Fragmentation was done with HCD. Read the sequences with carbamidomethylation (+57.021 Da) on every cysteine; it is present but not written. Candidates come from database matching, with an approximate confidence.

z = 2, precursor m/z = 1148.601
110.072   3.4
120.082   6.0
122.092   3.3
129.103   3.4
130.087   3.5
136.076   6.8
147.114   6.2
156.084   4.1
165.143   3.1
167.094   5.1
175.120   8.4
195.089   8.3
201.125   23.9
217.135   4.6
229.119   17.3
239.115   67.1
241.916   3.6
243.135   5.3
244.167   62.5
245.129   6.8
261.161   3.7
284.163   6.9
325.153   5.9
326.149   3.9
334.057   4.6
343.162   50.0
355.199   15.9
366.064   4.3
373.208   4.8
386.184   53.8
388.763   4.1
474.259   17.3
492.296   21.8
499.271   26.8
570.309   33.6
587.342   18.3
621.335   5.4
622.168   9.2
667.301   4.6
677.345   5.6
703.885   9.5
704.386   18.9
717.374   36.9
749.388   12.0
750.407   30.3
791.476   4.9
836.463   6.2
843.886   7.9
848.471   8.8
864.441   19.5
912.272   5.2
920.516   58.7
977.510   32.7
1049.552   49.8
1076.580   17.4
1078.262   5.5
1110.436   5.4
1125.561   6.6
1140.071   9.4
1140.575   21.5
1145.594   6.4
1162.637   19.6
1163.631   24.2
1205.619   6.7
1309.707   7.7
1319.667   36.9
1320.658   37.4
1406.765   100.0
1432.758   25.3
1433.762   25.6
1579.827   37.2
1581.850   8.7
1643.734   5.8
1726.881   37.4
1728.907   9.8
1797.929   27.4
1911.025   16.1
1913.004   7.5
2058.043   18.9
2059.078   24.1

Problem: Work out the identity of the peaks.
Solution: 175.120 -> y1 +R | 492.296 -> y4 +GFL | 621.335 -> y5 +E | 749.388 -> y6 +Q | 848.471 -> y7 +V | 1076.580 -> y9 +VE | 1205.619 -> y10 +E | 1432.758 -> y12 +LN | 1579.827 -> y13 +F | 1726.881 -> y14 +F | 1797.929 -> y15 +A | 1911.025 -> y16 +L | 2058.043 -> y17 +F | 239.115 -> b2 +TH | 386.184 -> b3 +F | 499.271 -> b4 +L | 570.309 -> b5 +A | 717.374 -> b6 +F | 864.441 -> b7 +F | 977.510 -> b8 +L | 1319.667 -> b11 +NEV | 1140.071 -> parent-NH3²⁺ | 201.125 -> EV-CO internal | 229.119 -> EV internal | 261.161 -> FL internal | 325.153 -> NEV-H2O internal | 343.162 -> NEV internal | 110.072 -> immonium H | 120.082 -> immonium F | 1140.575 -> parent-NH3²⁺ 13C | 1433.762 -> y12 13C

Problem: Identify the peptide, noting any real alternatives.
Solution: THFLAFFLNEVEVQEGFLR
Est. probability: 99%
Other possibilities: nothing close

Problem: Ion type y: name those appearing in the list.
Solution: y1, y4, y5, y6, y7, y9, y10, y12, y13, y14, y15, y16 and y17.

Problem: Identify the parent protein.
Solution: Activating signal cointegrator 1 complex subunit 1 (ASCC1, Q8N9N2), residues 162 to 180.